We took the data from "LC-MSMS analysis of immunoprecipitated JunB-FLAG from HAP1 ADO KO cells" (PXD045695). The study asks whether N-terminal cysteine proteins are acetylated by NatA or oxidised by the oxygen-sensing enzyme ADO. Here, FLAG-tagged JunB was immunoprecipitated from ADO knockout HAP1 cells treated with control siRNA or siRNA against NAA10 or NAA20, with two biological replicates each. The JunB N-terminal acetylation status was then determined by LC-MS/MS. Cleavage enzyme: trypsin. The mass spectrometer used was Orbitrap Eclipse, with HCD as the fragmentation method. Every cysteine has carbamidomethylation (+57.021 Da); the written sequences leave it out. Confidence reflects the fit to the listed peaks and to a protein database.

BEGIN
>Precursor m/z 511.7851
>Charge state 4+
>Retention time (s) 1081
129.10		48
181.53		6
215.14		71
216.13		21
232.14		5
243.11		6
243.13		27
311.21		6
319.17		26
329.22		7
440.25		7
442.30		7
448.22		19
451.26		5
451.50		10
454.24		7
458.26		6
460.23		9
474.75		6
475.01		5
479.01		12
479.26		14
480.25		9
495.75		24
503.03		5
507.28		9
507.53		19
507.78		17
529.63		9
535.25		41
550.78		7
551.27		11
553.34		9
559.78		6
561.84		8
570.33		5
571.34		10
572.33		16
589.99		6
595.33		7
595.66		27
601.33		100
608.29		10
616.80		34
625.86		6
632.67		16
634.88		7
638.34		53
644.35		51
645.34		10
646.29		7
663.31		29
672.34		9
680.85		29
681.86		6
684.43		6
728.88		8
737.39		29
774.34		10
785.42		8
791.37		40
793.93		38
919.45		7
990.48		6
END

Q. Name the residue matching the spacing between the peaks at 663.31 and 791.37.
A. The spacing comes out at 128.06. That corresponds to glutamine (Q), residue mass 128.06.

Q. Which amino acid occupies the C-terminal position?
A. R (arginine).

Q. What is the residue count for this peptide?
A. 18 residues.

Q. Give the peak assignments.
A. 232.14 = y2 +GR; 319.17 = y3 +S; 448.22 = y4 +E; 535.25 = y5 +S; 663.31 = y6 +Q; 791.37 = y7 +Q; 919.45 = y8 +K; 460.23 = y8²⁺; 990.48 = y9 +A; 495.75 = y9²⁺; 559.78 = y10²⁺ +Q; 616.80 = y11²⁺ +N; 680.85 = y12²⁺ +K; 454.24 = y12³⁺; 737.39 = y13²⁺ +L; 793.93 = y14²⁺ +L; 529.63 = y14³⁺; 572.33 = y15³⁺ +K; 601.33 = y16³⁺ +S; 451.26 = y16⁴⁺; 644.35 = y17³⁺ +E; 243.13 = b2 +LE; 458.26 = b4 +SK; 571.34 = b5 +L; 684.43 = b6 +L; 646.29 = y6-NH3; 774.34 = y7-NH3; 550.78 = y10-H2O²⁺; 551.27 = y10-NH3²⁺; 608.29 = y11-NH3²⁺; 672.34 = y12-NH3²⁺; 728.88 = y13-NH3²⁺; 785.42 = y14-NH3²⁺; 440.25 = b4-H2O; 553.34 = b5-H2O; 215.14 = a2; 507.28 = parent-H2O⁴⁺; 507.53 = parent-NH3⁴⁺; 216.13 = internal SK; 243.11 = internal NQ; 311.21 = internal SKL-H2O; 329.22 = internal SKL; 442.30 = internal SKLL; 451.50 = y16⁴⁺ 13C; 507.78 = parent-NH3⁴⁺ 13C

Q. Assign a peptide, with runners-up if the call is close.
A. {"LESKLLKNQAKQQSESGR": "near certain"}